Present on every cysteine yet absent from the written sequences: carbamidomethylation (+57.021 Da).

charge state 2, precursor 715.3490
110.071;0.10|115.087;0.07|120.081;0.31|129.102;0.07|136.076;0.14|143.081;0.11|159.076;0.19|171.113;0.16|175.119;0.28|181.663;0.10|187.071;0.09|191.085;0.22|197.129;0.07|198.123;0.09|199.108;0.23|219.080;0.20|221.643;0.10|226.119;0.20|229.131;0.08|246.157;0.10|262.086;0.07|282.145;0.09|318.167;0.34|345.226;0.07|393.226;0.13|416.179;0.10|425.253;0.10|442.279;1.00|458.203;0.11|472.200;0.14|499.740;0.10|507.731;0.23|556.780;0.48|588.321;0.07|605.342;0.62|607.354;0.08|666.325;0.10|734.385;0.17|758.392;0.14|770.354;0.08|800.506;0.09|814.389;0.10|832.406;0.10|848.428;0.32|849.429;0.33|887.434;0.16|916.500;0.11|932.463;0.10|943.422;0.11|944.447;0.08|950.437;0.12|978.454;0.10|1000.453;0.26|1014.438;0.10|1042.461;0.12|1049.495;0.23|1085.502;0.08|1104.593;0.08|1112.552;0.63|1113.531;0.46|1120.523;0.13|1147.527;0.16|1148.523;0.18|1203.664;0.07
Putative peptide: SMVPQEHLDFAR, probability 99%
Mods: none | Elemental formula: C62H96N18O19S | Precursor mass error: +1.0 ppm | Protein's organism: Mycobacterium tuberculosis | Observed mass: 1428.683 Da | Order taken from the database: S1-M2, P4-Q5, H7-D9
Fragment ions: 110.071 is Imm-H, 120.081 is Imm-F, 175.119 is y1, 191.085 is a2, 219.080 is b2, 229.131 is y2-NH3, 246.157 is y2, 393.226 is y3, 499.740 is y8-NH3++, 556.780 is y9++, 758.392 is y6, 887.434 is y7, 1112.552 is y9
Probably mixed in: DATQIHGGYGFM(ox)NEYPVAR (3+, m/z 714.66): 187.071 is b2, 345.226 is y3, 416.179 is b4, 442.279 is y4, 605.342 is y5, 666.325 is b6, 734.385 is y6, 848.428 is y7, 1000.453 is b10

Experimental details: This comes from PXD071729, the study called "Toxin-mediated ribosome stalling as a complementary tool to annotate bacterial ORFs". Taxonomy: Mycobacterium tuberculosis H37Rv. Protein digestion was performed with trypsin. The measurements were made on Orbitrap Eclipse.